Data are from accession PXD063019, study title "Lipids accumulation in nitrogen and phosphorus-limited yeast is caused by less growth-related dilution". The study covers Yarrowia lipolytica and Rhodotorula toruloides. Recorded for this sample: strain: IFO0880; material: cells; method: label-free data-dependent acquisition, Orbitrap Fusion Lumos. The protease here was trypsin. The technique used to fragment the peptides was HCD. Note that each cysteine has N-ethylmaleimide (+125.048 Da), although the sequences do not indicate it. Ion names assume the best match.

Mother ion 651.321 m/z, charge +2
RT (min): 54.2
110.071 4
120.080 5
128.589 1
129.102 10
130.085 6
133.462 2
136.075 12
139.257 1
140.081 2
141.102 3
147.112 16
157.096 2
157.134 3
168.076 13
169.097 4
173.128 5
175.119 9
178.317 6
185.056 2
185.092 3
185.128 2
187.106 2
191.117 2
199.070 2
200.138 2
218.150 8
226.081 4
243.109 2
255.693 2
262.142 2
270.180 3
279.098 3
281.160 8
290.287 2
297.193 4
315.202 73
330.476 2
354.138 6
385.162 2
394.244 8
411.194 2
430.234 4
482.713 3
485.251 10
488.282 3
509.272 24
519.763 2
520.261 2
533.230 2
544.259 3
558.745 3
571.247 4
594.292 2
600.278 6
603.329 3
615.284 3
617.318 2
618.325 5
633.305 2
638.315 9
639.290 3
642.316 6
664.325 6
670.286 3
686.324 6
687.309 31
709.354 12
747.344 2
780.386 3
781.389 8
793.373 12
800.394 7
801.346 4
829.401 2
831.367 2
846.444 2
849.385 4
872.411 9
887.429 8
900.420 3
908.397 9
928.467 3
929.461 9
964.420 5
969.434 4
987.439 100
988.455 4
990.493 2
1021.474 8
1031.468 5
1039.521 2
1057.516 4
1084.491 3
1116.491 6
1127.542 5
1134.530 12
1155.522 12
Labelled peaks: no assignments
Top candidate: none found